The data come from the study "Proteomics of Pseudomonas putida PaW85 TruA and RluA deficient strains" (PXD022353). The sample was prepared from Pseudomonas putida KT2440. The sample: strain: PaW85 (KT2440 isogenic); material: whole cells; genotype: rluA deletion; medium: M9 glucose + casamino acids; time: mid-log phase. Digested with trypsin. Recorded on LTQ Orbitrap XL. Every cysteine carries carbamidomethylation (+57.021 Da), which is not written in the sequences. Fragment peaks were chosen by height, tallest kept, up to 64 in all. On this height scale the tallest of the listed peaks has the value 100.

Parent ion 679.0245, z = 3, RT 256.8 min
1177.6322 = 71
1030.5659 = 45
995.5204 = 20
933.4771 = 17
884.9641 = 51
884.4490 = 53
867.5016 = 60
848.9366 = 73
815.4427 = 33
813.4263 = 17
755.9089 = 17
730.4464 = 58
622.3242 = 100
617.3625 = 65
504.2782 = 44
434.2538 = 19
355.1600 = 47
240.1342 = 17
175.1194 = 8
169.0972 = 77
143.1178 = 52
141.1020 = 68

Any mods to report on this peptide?
None to report.

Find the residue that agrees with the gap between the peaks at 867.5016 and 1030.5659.
A residue mass of 163.0633, that of tyrosine (Y), matches the observed gap of 163.0643.

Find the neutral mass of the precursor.
Mass (neutral) 2034.052 Da, computed as (m/z − 1.00728) × 3.

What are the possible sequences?
* GLPAADFSVFYHLLSIER (prob. 99%)

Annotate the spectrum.
y_1 at 175.12, y_4 at 504.28, y_5 at 617.36, y_6 at 730.45, y_7 at 867.50, y_7^2 at 434.25, y_8 at 1030.57, y_9 at 1177.63, y_12^2 at 755.91, y_13^2 at 813.43, y_14^2 at 848.94, y_15^2 at 884.45, y_16^3 at 622.32, a_2 at 143.12, internal PA-CO at 141.10, internal PA at 169.10, internal PAA at 240.13, internal PAAD at 355.16